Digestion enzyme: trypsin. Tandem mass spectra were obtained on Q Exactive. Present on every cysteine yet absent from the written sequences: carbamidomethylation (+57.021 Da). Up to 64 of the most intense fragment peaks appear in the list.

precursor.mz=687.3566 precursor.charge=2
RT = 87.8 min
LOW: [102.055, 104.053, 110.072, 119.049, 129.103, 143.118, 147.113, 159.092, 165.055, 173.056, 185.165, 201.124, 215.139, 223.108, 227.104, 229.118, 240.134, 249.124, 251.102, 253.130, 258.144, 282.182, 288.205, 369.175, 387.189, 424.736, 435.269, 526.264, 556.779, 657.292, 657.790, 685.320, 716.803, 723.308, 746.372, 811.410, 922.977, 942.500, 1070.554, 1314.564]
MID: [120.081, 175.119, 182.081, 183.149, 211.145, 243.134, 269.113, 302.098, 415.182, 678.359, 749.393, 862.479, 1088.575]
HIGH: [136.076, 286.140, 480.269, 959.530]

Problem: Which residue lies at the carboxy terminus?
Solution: R (arginine).

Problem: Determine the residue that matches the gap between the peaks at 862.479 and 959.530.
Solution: Between the peaks lies a gap of 97.051, matching proline (P), for which the residue mass is 97.053.

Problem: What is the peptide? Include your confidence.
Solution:
1) GDLEPLANEFLR - 99%

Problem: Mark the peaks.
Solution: imm. E (102.055); imm. F (120.081); b2 (173.056); y1 (175.119); internal PL-28 (183.149); internal DL-28 (201.124); internal PL (211.145); internal LE-28 (215.139); internal EP (227.104); internal DL (229.118); internal LE (243.134); a3 (258.144); internal PLA (282.182); b3 (286.140); y2 (288.205); a4 (387.189); b4 (415.182); y3 (435.269); y8^2 (480.269); y5 (678.359); y6 (749.393); y7 (862.479); y8-17 (942.500); y8 (959.530); y9-18 (1070.554); y9 (1088.575)

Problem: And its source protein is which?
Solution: Nif-specific regulatory protein (nifA, A0ABX6EJ09, Methylocystis rosea), residues 397 to 408.

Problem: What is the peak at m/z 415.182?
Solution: The identity of the m/z 415.182 peak is b4: the first 4 residues (GDLE), charge 1+.

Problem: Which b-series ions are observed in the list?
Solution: b2, b3 and b4.

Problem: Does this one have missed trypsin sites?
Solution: No, none.